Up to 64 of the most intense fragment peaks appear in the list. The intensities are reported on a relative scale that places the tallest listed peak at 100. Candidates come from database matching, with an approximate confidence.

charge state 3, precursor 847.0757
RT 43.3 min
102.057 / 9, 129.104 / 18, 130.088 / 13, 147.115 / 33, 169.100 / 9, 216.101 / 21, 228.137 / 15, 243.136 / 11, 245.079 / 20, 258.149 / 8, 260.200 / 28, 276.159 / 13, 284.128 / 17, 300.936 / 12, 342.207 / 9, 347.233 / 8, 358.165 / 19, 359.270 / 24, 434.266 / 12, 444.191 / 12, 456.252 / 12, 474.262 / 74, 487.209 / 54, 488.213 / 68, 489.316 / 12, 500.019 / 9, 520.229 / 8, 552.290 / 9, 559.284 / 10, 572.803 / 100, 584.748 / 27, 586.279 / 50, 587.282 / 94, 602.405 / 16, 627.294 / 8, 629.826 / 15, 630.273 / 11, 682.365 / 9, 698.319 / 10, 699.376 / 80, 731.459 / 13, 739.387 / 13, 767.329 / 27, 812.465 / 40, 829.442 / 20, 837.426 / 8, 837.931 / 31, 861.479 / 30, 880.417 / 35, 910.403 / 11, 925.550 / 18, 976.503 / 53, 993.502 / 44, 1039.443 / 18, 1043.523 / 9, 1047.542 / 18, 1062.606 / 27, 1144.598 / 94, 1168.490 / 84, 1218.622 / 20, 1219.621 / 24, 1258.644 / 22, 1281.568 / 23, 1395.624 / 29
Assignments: 102.057 immonium E; 129.104 y1-H2O; 130.088 y1-NH3; 147.115 y1; 260.200 y2; 284.128 int PAD; 347.233 y3; 434.266 y4; 487.209 int DEEI; 520.229 b9++; 552.290 b5; 572.803 y11++; 584.748 b10++; 629.826 y12++; 698.319 b12++; 861.479 y8; 910.403 b8; 976.503 y9; 1039.443 b9; 1047.542 y10; 1144.598 y11; 1168.490 b10; 1258.644 y12; 1281.568 b11; 1395.624 b12
Match: LSDVHDQDEEINPADGQELSSIK
Est. probability: 0.99
Modifications: none
Matched intensity: 44%
Cleavages seen: 13 of 22
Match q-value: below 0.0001
Source protein: ABC transporter ATP-binding protein (C122C_0973, A0A9Q3XTC2)
Taxon: Leuconostoc gasicomitatum
Neutral mass: 2538.205 Da
Residues whose order the peaks leave open: L1-H5, D6-D8, G16-L19

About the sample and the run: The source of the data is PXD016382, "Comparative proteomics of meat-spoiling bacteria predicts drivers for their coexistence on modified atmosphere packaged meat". Recorded for this sample: material: bacterial cells; medium: meat simulation medium; time: exponential growth phase. Proteins were cut into peptides with trypsin. The spectra come from Q Exactive HF-X, and fragmentation was by HCD.